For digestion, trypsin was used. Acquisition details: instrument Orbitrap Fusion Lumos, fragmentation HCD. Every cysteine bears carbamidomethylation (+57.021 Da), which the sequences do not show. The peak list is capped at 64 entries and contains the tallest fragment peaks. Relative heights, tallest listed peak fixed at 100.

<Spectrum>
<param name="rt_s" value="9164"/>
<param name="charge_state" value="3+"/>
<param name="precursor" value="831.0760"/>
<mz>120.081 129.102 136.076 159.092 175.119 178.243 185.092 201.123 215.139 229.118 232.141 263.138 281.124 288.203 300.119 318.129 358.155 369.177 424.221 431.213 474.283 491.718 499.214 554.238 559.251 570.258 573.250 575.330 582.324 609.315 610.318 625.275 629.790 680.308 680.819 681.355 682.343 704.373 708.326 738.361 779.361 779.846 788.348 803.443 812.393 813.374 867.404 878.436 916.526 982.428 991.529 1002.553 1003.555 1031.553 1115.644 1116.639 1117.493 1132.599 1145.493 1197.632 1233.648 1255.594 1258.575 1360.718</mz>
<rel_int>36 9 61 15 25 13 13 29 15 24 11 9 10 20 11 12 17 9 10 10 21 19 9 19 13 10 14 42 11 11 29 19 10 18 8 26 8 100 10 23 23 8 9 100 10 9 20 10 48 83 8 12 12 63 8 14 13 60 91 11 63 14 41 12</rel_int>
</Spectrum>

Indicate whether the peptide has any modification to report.
None.

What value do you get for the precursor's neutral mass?
M = (m/z − 1.00728) × 3 = 2490.206 Da.

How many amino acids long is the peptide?
Its length is 21 residues.

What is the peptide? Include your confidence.
- MGDHLALEDYLTTDLVETWLR [99%]

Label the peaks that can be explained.
ion	m/z
Y immonium	136.08
W immonium	159.09
y1	175.12
int. DL-CO	201.12
int. LT	215.14
int. DL	229.12
y2	288.20
int. TTD-H2O	300.12
int. TTD	318.13
int. LTTD	431.21
y3	474.28
b9(2+)	491.72
b5	554.24
b10(2+)	573.25
y4	575.33
b6	625.28
b11(2+)	629.79
y5	704.37
b7	738.36
b14(2+)	788.35
y6	803.44
b8	867.40
y7	916.53
b9	982.43
y8	1031.55
a10	1117.49
y9	1132.60
b10	1145.49
y10	1233.65
b11	1258.58

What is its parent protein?
Protein Z-dependent protease inhibitor (SERPINA10, Q9UK55), residues 306 to 326.

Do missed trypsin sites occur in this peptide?
It has none.

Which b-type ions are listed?
b5, b6, b7, b8, b9, b10, b11 and b14.